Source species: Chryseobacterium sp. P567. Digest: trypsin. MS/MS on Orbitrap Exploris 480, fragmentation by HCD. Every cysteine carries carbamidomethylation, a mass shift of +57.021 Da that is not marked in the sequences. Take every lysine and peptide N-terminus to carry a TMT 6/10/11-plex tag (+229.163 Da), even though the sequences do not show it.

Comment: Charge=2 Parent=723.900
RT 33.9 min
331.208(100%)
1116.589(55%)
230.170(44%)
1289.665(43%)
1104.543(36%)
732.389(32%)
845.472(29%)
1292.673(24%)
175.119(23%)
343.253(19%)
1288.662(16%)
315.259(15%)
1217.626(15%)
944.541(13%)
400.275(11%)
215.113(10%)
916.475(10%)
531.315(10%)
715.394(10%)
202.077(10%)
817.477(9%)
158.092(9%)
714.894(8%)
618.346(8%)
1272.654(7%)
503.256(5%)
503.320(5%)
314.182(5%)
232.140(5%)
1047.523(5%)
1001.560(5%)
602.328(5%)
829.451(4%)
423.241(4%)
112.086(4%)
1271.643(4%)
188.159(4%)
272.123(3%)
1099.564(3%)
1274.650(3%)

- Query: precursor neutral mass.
  Take the m/z, subtract 1.00728, multiply what remains by 2, and you get 1445.785 Da.

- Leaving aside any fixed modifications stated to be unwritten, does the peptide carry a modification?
  Nope.

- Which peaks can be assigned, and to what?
  y1 +R 175.119, y2 +G 232.140, y3 +V 331.208, y5 +GD 503.256, y6 +V 602.328, y8 +NL 829.451, y9 +S 916.475, y10 +M 1047.523, y11 +G 1104.543, b1 +L 343.253, b2 +G 400.275, b3 +M 531.315, b4 +S 618.346, b5 +N 732.389, b6 +L 845.472, b7 +V 944.541, b8 +G 1001.560, b9 +D 1116.589, y1-NH3 158.092, y2-NH3 215.113, y3-NH3 314.182, b9-NH3 1099.564, a1 315.259, a3 503.320, a6 817.477, prec-H2O++ 714.894, internal VGD 272.123, imm(R-NH3) 112.086, tag ion 230.170, prec-H2O++ iso1 715.394

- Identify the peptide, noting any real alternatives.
  LGMSNLVGDVGR (very strong, 99%)

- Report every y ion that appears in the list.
  y1, y2, y3, y5, y6, y8, y9, y10 and y11.

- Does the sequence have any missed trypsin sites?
  No missed cleavages.